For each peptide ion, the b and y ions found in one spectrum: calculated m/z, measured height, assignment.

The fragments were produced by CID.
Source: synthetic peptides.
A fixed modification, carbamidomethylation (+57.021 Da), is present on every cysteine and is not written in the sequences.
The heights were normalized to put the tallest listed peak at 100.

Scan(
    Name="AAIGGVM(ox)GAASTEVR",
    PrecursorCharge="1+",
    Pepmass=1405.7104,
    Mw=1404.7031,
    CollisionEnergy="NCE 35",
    mz=[403.23, 504.28, 591.31, 662.35, 673.33, 733.38, 790.41, 815.41, 937.44, 1036.51, 1093.53, 1132.53, 1150.55, 1231.60, 1263.64],
    intensity=[2, 15, 7, 10, 6, 11, 39, 11, 2, 6, 13, 100, 6, 20, 15],
    ann=["y3", "y4", "y5", "y6", "b8", "y7", "y8", "b10", "y9", "y10", "y11", "b13", "y12", "b14", "y13"]
)

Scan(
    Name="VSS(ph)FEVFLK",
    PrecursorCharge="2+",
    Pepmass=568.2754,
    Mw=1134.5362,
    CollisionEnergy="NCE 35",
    mz=[187.11, 260.20, 354.11, 407.27, 475.23, 501.17, 506.33, 518.74, 630.22, 635.38, 729.29, 782.44, 876.35, 949.44, 989.44, 1036.48],
    intensity=[9, 7, 4, 35, 9, 5, 24, 100, 6, 23, 4, 14, 3, 36, 3, 18],
    ann=["b2", "y2", "b3", "y3", "y7^2+", "b4", "y4", "y8^2+", "b5", "y5", "b6", "y6", "b7", "y7", "b8", "y8"]
)

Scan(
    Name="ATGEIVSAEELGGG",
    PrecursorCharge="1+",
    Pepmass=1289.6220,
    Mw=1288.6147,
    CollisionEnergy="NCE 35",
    mz=[571.31, 632.29, 658.34, 719.32, 729.38, 818.39, 858.42, 931.47, 987.46, 1100.55, 1117.54, 1157.57, 1214.59, 1218.58],
    intensity=[6, 2, 5, 13, 7, 10, 15, 3, 53, 100, 4, 65, 46, 1],
    ann=["b6", "y7", "b7", "y8", "b8", "y9", "b9", "y10", "b10", "b11", "y12", "b12", "b13", "y13"]
)

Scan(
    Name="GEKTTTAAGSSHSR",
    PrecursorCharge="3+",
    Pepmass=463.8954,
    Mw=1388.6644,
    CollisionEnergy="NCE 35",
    mz=[187.07, 200.11, 243.62, 262.15, 287.14, 309.66, 315.17, 315.65, 345.18, 351.17, 386.69, 399.21, 409.21, 416.21, 437.21, 452.72, 486.24, 487.74, 517.26, 538.26, 564.77, 573.27, 602.31, 608.28, 618.31, 630.30, 666.83, 689.35, 701.33, 760.38, 772.37, 817.41],
    intensity=[4, 11, 17, 17, 22, 4, 2, 37, 2, 80, 28, 26, 9, 20, 52, 100, 33, 39, 7, 85, 15, 35, 30, 15, 11, 98, 7, 26, 20, 9, 9, 7],
    ann=["b2", "y3^2+", "y4^2+", "y2", "y5^2+", "b6^2+", "b3", "y6^2+", "b7^2+", "y7^2+", "y8^2+", "y3", "b9^2+", "b4", "y9^2+", "b10^2+", "y4", "y10^2+", "b5", "y11^2+", "b12^2+", "y5", "y12^2+", "b13^2+", "b6", "y6", "y13^2+", "b7", "y7", "b8", "y8", "b9"]
)

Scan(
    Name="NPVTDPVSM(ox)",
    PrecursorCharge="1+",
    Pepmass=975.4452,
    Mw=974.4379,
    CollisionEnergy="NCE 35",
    mz=[311.17, 352.15, 412.22, 449.21, 527.25, 564.23, 624.30, 665.28, 723.37, 764.35, 810.40, 861.40],
    intensity=[7, 2, 4, 100, 38, 27, 3, 32, 58, 11, 59, 45],
    ann=["b3", "y3", "b4", "y4", "b5", "y5", "b6", "y6", "b7", "y7", "b8", "y8"]
)

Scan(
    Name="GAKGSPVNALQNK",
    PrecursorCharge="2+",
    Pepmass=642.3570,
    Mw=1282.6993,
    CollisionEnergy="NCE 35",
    mz=[257.16, 261.16, 314.18, 356.19, 389.21, 401.21, 502.30, 512.28, 514.28, 569.30, 573.34, 578.33, 597.34, 613.85, 687.38, 711.38, 782.42, 786.45, 883.50, 895.50, 970.53, 1023.56, 1027.55, 1137.60, 1155.65],
    intensity=[3, 8, 6, 2, 6, 32, 9, 2, 1, 11, 8, 77, 8, 4, 14, 5, 7, 3, 100, 14, 22, 13, 73, 5, 5],
    ann=["b3", "y2", "b4", "b8^2+", "y3", "b5", "y4", "b11^2+", "y10^2+", "b12^2+", "y5", "y11^2+", "b7", "y12^2+", "y6", "b8", "b9", "y7", "y8", "b10", "y9", "b11", "y10", "b12", "y11"]
)

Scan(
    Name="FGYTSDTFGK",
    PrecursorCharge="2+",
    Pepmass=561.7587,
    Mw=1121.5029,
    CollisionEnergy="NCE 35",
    mz=[204.13, 205.10, 351.20, 368.16, 452.25, 459.71, 469.21, 488.22, 567.28, 654.31, 671.27, 755.36, 772.31, 918.42, 919.38, 975.44, 976.40],
    intensity=[5, 16, 6, 23, 15, 33, 17, 1, 5, 60, 5, 100, 2, 47, 19, 24, 11],
    ann=["y2", "b2", "y3", "b3", "y4", "y8^2+", "b4", "y9^2+", "y5", "y6", "b6", "y7", "b7", "y8", "b8", "y9", "b9"]
)

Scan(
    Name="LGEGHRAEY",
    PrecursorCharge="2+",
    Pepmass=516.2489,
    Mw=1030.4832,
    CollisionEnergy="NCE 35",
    mz=[171.11, 182.08, 269.63, 300.16, 311.12, 325.67, 338.16, 357.18, 361.19, 366.67, 382.16, 425.71, 431.20, 459.71, 494.24, 538.26, 650.34, 675.32, 721.37, 732.34, 850.42, 861.38, 918.41],
    intensity=[4, 7, 1, 3, 1, 2, 3, 6, 6, 11, 2, 100, 13, 58, 13, 14, 9, 12, 8, 23, 6, 5, 7],
    ann=["b2", "y1", "y4^2+", "b3", "y2", "b6^2+", "y5^2+", "b4", "b7^2+", "y6^2+", "y3", "b8^2+", "y7^2+", "y8^2+", "b5", "y4", "b6", "y5", "b7", "y6", "b8", "y7", "y8"]
)

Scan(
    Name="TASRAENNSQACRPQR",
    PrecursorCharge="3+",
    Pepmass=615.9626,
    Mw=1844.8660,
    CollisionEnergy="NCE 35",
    mz=[175.12, 278.67, 303.18, 358.68, 365.68, 394.20, 400.23, 416.23, 422.70, 458.23, 466.22, 487.26, 501.75, 530.24, 556.33, 558.77, 565.76, 680.31, 716.36, 723.83, 730.35, 772.36, 836.38, 837.40, 844.39, 915.46, 931.42, 1059.48, 1130.52],
    intensity=[2, 2, 2, 4, 4, 6, 43, 16, 4, 4, 12, 8, 12, 6, 4, 25, 4, 25, 100, 43, 12, 10, 78, 27, 18, 4, 10, 6, 6],
    ann=["y1", "y4^2+", "y2", "y5^2+", "b7^2+", "y6^2+", "y3", "b4", "b8^2+", "y7^2+", "b9^2+", "b5", "y8^2+", "b10^2+", "y4", "y9^2+", "b11^2+", "y11^2+", "y5", "b13^2+", "b7", "b14^2+", "b15^2+", "y14^2+", "b8", "y7", "b9", "b10", "b11"]
)

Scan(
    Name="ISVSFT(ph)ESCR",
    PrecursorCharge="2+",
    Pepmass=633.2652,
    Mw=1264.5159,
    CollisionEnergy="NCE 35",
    mz=[201.12, 300.19, 335.15, 366.62, 387.22, 422.18, 440.16, 483.67, 533.21, 534.29, 551.22, 576.72, 715.31, 732.24, 844.35, 879.31, 931.38, 966.34, 1065.41, 1091.41, 1152.44],
    intensity=[11, 11, 10, 4, 10, 52, 11, 12, 100, 13, 32, 51, 6, 25, 6, 30, 5, 100, 16, 8, 12],
    ann=["b2", "b3", "y2", "y5^2+", "b4", "y3", "y6^2+", "y7^2+", "y8^2+", "b5", "y4", "y9^2+", "b6", "y5", "b7", "y6", "b8", "y7", "y8", "b9", "y9"]
)

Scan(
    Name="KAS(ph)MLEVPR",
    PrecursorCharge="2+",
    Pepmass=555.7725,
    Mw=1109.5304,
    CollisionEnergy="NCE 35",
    mz=[175.12, 200.14, 250.65, 272.17, 367.14, 370.66, 371.24, 372.71, 468.72, 491.73, 498.18, 500.28, 611.26, 613.37, 740.30, 744.41, 839.37, 911.41, 982.44],
    intensity=[8, 22, 10, 82, 6, 1, 58, 12, 2, 4, 100, 35, 8, 41, 27, 55, 51, 26, 10],
    ann=["y1", "b2", "y4^2+", "y2", "b3", "b6^2+", "y3", "y6^2+", "b8^2+", "y8^2+", "b4", "y4", "b5", "y5", "b6", "y6", "b7", "y7", "y8"]
)

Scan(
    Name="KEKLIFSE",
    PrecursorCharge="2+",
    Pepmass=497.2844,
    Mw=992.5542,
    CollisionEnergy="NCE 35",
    mz=[148.06, 235.09, 258.14, 368.72, 380.24, 382.16, 386.24, 423.76, 433.24, 608.33, 612.41, 736.42, 759.48, 846.51, 865.47],
    intensity=[12, 100, 8, 5, 7, 43, 12, 33, 5, 6, 70, 31, 82, 24, 67],
    ann=["y1", "y2", "b2", "y6^2+", "b6^2+", "y3", "b3", "b7^2+", "y7^2+", "y5", "b5", "y6", "b6", "b7", "y7"]
)

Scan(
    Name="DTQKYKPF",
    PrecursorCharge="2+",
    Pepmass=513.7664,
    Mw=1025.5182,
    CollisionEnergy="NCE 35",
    mz=[166.09, 217.08, 263.14, 341.70, 345.14, 382.70, 391.23, 405.73, 431.23, 456.25, 473.24, 554.30, 636.30, 682.39, 764.39, 810.45, 861.45],
    intensity=[6, 9, 100, 3, 4, 9, 16, 16, 30, 87, 17, 31, 31, 30, 36, 7, 4],
    ann=["y1", "b2", "y2", "y5^2+", "b3", "b6^2+", "y3", "y6^2+", "b7^2+", "y7^2+", "b4", "y4", "b5", "y5", "b6", "y6", "b7"]
)